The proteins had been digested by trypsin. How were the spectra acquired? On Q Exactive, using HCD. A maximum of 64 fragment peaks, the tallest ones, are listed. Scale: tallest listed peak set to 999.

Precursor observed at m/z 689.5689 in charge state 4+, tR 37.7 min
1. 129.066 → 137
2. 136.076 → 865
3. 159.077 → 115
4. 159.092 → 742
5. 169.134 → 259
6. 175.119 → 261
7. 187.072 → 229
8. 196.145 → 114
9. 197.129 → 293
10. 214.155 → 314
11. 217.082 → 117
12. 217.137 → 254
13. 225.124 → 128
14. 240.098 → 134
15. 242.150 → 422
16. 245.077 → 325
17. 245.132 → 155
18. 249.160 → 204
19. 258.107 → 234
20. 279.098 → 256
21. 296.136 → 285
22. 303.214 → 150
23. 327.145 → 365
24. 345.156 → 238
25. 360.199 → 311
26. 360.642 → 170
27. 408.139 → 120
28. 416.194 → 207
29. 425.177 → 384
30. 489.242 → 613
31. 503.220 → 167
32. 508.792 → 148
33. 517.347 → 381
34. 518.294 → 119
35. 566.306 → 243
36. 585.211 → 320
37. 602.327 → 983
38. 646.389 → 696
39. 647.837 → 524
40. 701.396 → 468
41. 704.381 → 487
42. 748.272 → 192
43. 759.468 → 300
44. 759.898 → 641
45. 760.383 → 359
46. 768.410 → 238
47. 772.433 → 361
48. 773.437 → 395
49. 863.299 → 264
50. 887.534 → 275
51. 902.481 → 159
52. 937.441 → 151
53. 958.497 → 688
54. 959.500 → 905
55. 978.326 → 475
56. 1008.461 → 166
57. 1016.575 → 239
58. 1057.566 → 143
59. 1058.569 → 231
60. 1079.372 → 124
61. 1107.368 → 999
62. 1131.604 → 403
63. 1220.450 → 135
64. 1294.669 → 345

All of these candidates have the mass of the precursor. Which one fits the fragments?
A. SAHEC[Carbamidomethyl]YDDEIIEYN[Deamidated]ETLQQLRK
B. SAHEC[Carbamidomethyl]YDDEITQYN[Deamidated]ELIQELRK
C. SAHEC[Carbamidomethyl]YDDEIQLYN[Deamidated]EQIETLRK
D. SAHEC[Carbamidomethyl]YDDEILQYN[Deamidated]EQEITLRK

Answer: C

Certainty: secure, 99%
Fragment assignments: 1107.368 -> b9, 136.076 -> Imm-Y, 646.389 -> y5, 759.898 -> y12-NH3++, 647.837 -> y10++, 704.381 -> y11++, 978.326 -> b8, 242.150 -> internal IQ, 1131.604 -> y9, 425.177 -> b4, 517.347 -> y4, 1294.669 -> y10, 245.077 -> internal DE, 585.211 -> b5, 214.155 -> internal IQ-CO, 759.468 -> y6, 296.136 -> b3, 887.534 -> y7, 863.299 -> b7, 279.098 -> internal YD, 566.306 -> y9++, 1016.575 -> y8, 768.410 -> y12++, 258.107 -> internal EQ, 748.272 -> b6, 303.214 -> y2, 508.792 -> y8++, 1220.450 -> b10, 240.098 -> internal EQ-H2O, 1079.372 -> a9, 408.139 -> internal YN[Deamidated]E, 217.082 -> internal DE-CO, 159.077 -> b2